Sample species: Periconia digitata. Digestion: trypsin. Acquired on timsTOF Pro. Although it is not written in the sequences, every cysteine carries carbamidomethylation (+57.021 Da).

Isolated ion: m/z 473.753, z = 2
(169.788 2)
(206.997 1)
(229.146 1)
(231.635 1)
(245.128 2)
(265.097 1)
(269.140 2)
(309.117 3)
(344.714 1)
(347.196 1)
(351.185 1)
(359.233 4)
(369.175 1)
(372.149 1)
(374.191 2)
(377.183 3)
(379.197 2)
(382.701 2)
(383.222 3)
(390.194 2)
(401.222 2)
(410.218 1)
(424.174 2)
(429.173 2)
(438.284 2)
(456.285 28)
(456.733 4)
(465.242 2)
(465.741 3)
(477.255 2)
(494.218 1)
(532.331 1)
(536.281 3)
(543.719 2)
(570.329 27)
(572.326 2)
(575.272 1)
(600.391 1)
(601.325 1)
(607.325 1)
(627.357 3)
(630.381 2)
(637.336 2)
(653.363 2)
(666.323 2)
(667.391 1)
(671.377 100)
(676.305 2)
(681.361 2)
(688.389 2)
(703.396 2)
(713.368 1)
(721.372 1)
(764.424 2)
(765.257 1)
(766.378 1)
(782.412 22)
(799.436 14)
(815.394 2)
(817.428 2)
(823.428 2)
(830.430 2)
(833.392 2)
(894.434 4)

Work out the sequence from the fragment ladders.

From precursor m/z 473.753 and charge 2+, the neutral mass comes to 945.491 Da.

With water plus a proton (19.018) as the starting point, the y ladder from the C-terminus reads:
y ion 359.233: +340.215 = an unassigned stretch
y ion 456.285: +97.052 = P
y ion 570.329: +114.044 = N
y ion 671.377: +101.048 = T
y ion 799.436: +128.059 = Q
Last y -> MH+ (whole peptide): 147.06 = F

Together the steps give FQTNP<340.215>, with each open stretch written as its mass.

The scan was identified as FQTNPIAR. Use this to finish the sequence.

340.215 = IAR (calculated 340.222)
The whole peptide comes to 945.503 Da, against 945.491 measured.

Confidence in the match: 0.99
Identified fragments: {"y3+": 359.23, "b3+": 377.18, "y4+": 456.29, "precursor-NH3++": 465.24, "y5+": 570.33, "y6-H2O+": 653.36, "y6+": 671.38, "y7-NH3+": 782.41, "y7+": 799.44}